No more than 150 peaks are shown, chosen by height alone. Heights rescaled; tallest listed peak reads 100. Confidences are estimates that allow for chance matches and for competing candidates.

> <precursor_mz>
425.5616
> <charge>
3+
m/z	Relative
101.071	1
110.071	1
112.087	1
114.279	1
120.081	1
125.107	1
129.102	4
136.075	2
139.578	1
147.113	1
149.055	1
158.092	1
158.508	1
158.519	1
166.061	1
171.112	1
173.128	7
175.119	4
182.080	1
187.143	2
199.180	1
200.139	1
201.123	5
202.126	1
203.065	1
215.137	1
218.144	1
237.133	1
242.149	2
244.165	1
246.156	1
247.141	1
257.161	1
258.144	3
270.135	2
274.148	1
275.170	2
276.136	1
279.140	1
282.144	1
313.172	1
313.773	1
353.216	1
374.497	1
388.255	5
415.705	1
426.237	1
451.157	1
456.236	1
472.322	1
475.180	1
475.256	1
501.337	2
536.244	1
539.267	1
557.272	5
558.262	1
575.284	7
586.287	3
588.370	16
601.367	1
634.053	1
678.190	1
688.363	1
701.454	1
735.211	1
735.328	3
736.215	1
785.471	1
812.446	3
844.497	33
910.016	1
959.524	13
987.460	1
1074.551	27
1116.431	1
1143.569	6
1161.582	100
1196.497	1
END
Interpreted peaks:
112.087 imm(R-NH3)
158.092 y1-NH3
173.128 a2
175.119 y1
201.123 b2
202.126 b2 M+1
203.065 int. SD
246.156 y2
472.322 y4
601.367 y5
844.497 y7
959.524 y8
1074.551 y9
1143.569 y10-H2O
1161.582 y10
Matches:
#1 LSDDSRELLAR, high
PTMs: none; Chemical formula: C52H91N17O20; Share of listed intensity explained: 69%; Cleavages seen: 8 of 10; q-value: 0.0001; Source protein: ATP phosphoribosyltransferase (hisG, Q8X8T4); Organism: Escherichia coli; Residues the ladder does not order: S5-R6

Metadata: Taxonomy: Escherichia coli. The sample: strain: chi1488 (minicell-producing); material: minicells (cell poles); extract: anti-GFP pull-down of MS2-GFP-bound RNA, on-bead tryptic digest. The peptides come from proteins digested with trypsin. MS/MS acquired on Q Exactive Plus. Peaks come from MaxQuant's processed lists, in which most multiply charged fragments are given as 1+.